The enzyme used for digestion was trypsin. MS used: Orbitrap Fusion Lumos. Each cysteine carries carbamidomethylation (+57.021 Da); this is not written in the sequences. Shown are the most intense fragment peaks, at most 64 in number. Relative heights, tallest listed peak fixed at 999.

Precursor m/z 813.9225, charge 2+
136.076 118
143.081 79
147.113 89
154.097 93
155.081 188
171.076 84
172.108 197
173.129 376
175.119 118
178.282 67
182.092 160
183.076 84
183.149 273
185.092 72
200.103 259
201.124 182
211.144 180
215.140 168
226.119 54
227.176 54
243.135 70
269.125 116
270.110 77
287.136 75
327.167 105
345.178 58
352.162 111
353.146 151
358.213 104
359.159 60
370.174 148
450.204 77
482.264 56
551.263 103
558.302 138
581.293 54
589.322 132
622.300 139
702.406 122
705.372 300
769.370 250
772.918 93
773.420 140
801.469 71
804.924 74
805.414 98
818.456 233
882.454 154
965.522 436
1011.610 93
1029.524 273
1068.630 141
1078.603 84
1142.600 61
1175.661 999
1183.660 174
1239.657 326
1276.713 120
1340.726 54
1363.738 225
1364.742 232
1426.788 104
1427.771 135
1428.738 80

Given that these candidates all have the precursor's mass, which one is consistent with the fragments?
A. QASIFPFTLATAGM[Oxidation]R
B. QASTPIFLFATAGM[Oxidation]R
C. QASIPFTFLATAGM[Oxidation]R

B, i.e. QASTPIFLFATAGM[Oxidation]R.

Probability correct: 0.99
Explained peaks: 172.11 [a2], 175.12 [y1], 182.09 [b2-H2O], 183.08 [b2-NH3], 200.10 [b2], 269.13 [b3-H2O], 270.11 [b3-NH3], 287.14 [b3], 358.21 [PIF internal], 370.17 [b4-H2O], 551.26 [y5], 558.30 [y6-CH4SO], 581.29 [b6-NH3], 622.30 [y6], 705.37 [y13-H2O^2], 769.37 [y7], 804.92 [precursor-H2O^2], 805.41 [precursor-NH3^2], 818.46 [y8-CH4SO], 882.45 [y8], 965.52 [y9-CH4SO], 1029.52 [y9], 1078.60 [y10-CH4SO], 1142.60 [y10], 1175.66 [y11-CH4SO], 1239.66 [y11], 1276.71 [y12-CH4SO], 1363.74 [y13-CH4SO], 1364.74 [y13-CH4SO isotope]